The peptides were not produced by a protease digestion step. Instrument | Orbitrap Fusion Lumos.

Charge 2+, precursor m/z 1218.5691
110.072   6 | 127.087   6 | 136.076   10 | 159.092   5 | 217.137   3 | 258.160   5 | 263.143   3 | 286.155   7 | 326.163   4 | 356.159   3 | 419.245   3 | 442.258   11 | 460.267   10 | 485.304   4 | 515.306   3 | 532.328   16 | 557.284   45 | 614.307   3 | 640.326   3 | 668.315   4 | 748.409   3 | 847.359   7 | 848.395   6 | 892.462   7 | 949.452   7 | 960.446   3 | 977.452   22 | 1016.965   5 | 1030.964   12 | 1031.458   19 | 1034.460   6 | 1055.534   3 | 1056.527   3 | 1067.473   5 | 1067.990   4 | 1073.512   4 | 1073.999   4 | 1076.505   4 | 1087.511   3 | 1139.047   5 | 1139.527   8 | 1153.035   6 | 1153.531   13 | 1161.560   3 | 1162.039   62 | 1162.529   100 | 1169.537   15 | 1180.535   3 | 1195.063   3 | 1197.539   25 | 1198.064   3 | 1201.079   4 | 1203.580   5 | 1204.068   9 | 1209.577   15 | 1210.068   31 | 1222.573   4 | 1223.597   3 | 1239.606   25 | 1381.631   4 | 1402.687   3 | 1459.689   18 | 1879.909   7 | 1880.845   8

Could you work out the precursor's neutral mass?
It comes to 2435.124 Da, via (m/z − 1.00728) × 2.

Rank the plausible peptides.
VWRDGAYEGYPSYGSSERLMI
Match confidence: almost certain

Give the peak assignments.
263.14 → y2
532.33 → y4
748.41 → y6
892.46 → y8
1055.53 → y9
1239.61 → y11
1402.69 → y12
1459.69 → y13
286.16 → b2
442.26 → b3
557.28 → b4
614.31 → b5
848.40 → b7
977.45 → b8
1034.46 → b9
1197.54 → b10
1381.63 → b12
1030.96 → b18 2+
1087.51 → b19 2+
1153.04 → b20 2+
515.31 → y4-NH3
1222.57 → y11-NH3
1067.47 → y19-NH3 2+
668.32 → b6-NH3
258.16 → a2
949.45 → a8
1169.54 → a10
1209.58 → prec-H2O 2+
1210.07 → prec-NH3 2+
136.08 → imm. Y
159.09 → imm. W
1031.46 → b18 2+ isotope
1153.53 → b20 2+ isotope